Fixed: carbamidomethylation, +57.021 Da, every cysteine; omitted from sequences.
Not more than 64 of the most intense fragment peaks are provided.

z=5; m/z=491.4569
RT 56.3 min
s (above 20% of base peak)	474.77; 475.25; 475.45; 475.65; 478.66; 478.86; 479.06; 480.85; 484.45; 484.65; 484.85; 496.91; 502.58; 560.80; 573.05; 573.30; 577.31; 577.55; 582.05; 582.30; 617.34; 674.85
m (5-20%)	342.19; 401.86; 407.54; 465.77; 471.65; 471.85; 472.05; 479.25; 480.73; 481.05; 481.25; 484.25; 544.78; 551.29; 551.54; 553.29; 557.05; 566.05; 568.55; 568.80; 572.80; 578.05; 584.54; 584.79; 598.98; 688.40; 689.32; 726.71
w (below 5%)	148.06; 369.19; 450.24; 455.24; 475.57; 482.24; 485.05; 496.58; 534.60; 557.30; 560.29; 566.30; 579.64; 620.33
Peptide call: KSSREELM[Oxidation]KDIGDLSKKISGSE (90%)
Formula: C101H177N29O39S
Calculated mass: 2452.2479 Da
Share of listed intensity explained: 26%
Organism: Chlamydomonas reinhardtii
Neutral mass: 2452.248 Da
Labelled peaks: y1 +E 148.06; y6 620.33; y9²⁺ +LSK 474.77; y11²⁺ +GD 560.80; y12²⁺ +I 617.34; y13²⁺ +D 674.85; y13³⁺ 450.24; y16³⁺ +LM[Oxidation]K 579.64; b9²⁺ 553.29; b9³⁺ 369.19; b10³⁺ +D 407.54; b13³⁺ +IGD 502.58; y9-H2O²⁺ 465.77; b8-NH3²⁺ 480.73; b9-NH3²⁺ 544.78; precursor-CH4SO⁵⁺ 478.66; precursor-CH4SO⁵⁺ isotope 478.86; precursor-CH4SO⁵⁺ 2nd isotope 479.06

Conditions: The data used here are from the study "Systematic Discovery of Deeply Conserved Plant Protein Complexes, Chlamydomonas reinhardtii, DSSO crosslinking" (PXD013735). Taxon: Chlamydomonas reinhardtii. Sample conditions: run type: fraction series; strain: UTEX 90; material: whole-cell native extract; treatment: DSSO crosslinking (0.5 mM, 1 hour); extract: size exclusion chromatography fraction of native extract; fraction: SEC fraction 15. Enzyme used for proteolysis: chymotrypsin. Acquisition details: instrument Orbitrap Fusion Lumos, fragmentation CID.